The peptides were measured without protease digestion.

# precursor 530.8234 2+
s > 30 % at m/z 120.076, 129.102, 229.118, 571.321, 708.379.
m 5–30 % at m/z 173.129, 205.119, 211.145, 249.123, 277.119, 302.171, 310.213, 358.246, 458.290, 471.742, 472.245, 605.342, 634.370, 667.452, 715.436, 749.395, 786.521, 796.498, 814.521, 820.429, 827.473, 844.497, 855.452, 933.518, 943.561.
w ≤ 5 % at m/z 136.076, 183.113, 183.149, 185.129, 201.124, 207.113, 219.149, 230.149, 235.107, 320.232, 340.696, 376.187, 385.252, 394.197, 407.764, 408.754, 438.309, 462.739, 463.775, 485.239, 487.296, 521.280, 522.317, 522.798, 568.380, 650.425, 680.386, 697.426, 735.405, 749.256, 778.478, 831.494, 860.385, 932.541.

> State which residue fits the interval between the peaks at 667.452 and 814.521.
Spacing 147.069 -> phenylalanine (F), residue mass 147.068.

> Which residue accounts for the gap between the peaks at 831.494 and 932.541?
With a residue mass of 101.048, threonine (T) matches the gap of 101.047.

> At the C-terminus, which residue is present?
Valine (V).

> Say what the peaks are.
b4-H2O++ = 219.149, y2-H2O = 229.118, b2 = 230.149, internal PIV = 310.213, b3 = 358.246, y3-H2O = 376.187, y3 = 394.197, b7++ = 407.764, internal KPIV = 438.309, b8-NH3++ = 463.775, parent-NH3++ = 522.317, b5 = 568.380, b6-NH3 = 650.425, b6 = 667.452, a7 = 786.521, b7-H2O = 796.498, b7 = 814.521, y7 = 831.494, y8 = 932.541, b8 = 943.561

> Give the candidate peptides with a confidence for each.
KTKPIVFEV
Conf.: 99%

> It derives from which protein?
Kinesin-like protein KIF1B (KIF1B, O60333), residues 1185 to 1193.

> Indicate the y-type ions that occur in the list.
y3, y7 and y8.

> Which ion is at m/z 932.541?
m/z 932.541 is assigned as y8, that is, the last 8 residues (TKPIVFEV), charge 1+.